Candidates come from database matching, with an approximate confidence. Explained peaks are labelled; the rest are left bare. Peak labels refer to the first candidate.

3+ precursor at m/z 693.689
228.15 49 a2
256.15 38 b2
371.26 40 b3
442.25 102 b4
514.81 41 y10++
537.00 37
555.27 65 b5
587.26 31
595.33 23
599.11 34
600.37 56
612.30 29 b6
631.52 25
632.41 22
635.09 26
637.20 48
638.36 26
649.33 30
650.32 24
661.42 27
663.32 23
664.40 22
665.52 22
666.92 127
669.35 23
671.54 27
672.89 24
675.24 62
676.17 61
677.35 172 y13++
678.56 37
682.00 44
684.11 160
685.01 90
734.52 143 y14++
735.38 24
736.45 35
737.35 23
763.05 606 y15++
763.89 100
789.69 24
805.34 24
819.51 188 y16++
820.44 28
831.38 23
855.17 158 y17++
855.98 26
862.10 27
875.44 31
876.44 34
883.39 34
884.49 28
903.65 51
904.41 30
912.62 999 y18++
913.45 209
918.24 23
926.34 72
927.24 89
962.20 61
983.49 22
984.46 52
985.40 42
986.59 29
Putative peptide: [Carbamidomethyl]-VVDALGNPIDGRGPVNTDGR [85%]
Modified residues: carbamidomethylation on the N-terminus
Chemical formula: C86H143N29O31
Matched intensity: 54%
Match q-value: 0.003
Order not fixed by the main ion series: V1-V2, P8-D10, G11-R20

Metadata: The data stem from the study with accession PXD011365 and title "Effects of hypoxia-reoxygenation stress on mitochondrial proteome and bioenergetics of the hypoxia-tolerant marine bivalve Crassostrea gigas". Species sampled: Magallana gigas. Experimental condition: material: gill mitochondria; extract: phosphoprotein-enriched mitochondrial proteins. Digest: trypsin. Fragmentation mode: CID. Fragment m/z values are accurate only to about 0.5.